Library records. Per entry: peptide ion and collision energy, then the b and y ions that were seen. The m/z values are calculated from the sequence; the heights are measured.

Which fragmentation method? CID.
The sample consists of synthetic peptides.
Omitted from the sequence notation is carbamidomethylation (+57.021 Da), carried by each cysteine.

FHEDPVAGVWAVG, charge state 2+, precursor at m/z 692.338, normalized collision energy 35
1. 414.177  2 b3
2. 432.224  5 y4
3. 476.730  1 b9++
4. 529.204  3 b4
5. 531.293  3 y5
6. 569.769  12 b10++
7. 588.314  2 y6
8. 605.288  81 b11++
9. 626.257  1 b5
10. 654.822  100 b12++
11. 659.351  4 y7
12. 725.325  6 b6
13. 796.362  6 b7
14. 853.384  2 b8
15. 855.472  2 y9
16. 952.452  20 b9
17. 1138.532  5 b10
18. 1209.569  11 b11

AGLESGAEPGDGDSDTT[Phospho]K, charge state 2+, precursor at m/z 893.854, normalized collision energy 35
1. 371.193  5 b4
2. 429.174  3 y3
3. 458.225  2 b5
4. 488.169  1 y9++
5. 515.246  3 b6
6. 536.695  1 y10++
7. 544.201  2 y4
8. 586.283  8 b7
9. 601.216  2 y11++
10. 631.233  8 y5
11. 636.735  1 y12++
12. 708.762  1 y14++
13. 715.326  43 b8
14. 746.260  5 y6
15. 803.282  12 y7
16. 812.378  5 b9
17. 829.825  10 y16++
18. 858.336  3 y17++
19. 918.309  2 y8
20. 975.330  8 y9
21. 984.427  7 b11
22. 1072.383  100 y10
23. 1156.475  4 b13
24. 1201.426  5 y11
25. 1243.507  1 b14
26. 1272.463  5 y12
27. 1329.484  10 y13
28. 1358.534  2 b15
29. 1416.516  10 y14
30. 1640.596  6 b17

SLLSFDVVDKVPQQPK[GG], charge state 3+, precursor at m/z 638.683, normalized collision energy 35
1. 201.123  11 b2
2. 243.637  2 y3++
3. 261.156  3 y1
4. 314.207  7 b3
5. 356.193  14 y5++
6. 358.208  29 y2
7. 401.239  3 b4
8. 469.775  4 y7++
9. 486.267  2 y3
10. 527.288  3 y8++
11. 548.308  4 b5
12. 552.800  16 b10++
13. 576.822  7 y9++
14. 602.335  28 b11++
15. 614.326  5 y4
16. 626.356  11 y10++
17. 650.861  2 b12++
18. 663.335  2 b6
19. 683.870  8 y11++
20. 711.378  75 y5
21. 714.890  3 b13++
22. 757.404  24 y12++
23. 762.403  4 b7
24. 778.920  25 b14++
25. 800.920  40 y13++
26. 810.447  3 y6
27. 827.446  3 b15++
28. 857.462  100 y14++
29. 861.472  2 b8
30. 938.542  1 y7
31. 976.499  2 b9
32. 1104.594  15 b10
33. 1203.662  7 b11